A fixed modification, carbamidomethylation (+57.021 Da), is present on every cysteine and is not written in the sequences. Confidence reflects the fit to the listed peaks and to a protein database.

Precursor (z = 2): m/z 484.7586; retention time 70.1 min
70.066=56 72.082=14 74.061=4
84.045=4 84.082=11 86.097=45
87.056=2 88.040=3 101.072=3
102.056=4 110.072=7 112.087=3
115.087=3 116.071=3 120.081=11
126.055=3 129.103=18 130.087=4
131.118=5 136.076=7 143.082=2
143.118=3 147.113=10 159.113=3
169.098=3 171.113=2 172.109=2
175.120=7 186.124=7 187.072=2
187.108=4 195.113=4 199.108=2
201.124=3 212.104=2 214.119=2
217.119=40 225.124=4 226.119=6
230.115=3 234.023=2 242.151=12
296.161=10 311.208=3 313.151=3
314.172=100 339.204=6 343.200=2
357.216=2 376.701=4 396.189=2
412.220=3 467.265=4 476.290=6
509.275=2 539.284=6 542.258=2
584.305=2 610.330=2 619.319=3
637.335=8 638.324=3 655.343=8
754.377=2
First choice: IQTSPGAPPT - 0.99
Precursor mass error: +5.3 ppm
Fragment assignments:
217.119 → y2 +PT
314.172 → y3 +P
539.284 → y6 +PGA
242.151 → b2 +IQ
343.200 → b3 +T
584.305 → b6 +SPG
655.343 → b7 +A
102.056 → y1-H2O
199.108 → y2-H2O
296.161 → y3-H2O
225.124 → b2-NH3
412.220 → b4-H2O
509.275 → b5-H2O
637.335 → b7-H2O
169.098 → internal AP
195.113 → internal PP
212.104 → internal QT-H2O
226.119 → internal PGA
230.115 → internal QT
313.151 → internal SPGA
70.066 → imm P
74.061 → imm T
84.045 → imm Q-NH3
86.097 → imm L/I
101.072 → imm Q

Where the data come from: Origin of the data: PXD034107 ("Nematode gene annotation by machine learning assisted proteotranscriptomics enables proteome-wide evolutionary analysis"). Species of origin: Caenorhabditis elegans. 75 µg protein per species run on 4-12% Bis-Tris gel, eight slices, in-gel trypsin digestion, C18 StageTip desalting; nanoLC C18 reversed phase, DDA HCD on Q Exactive Plus or Exploris 480, positive mode. Sample conditions: fraction: gel slice 7. The peptides result from digestion with trypsin. Fragmentation | HCD.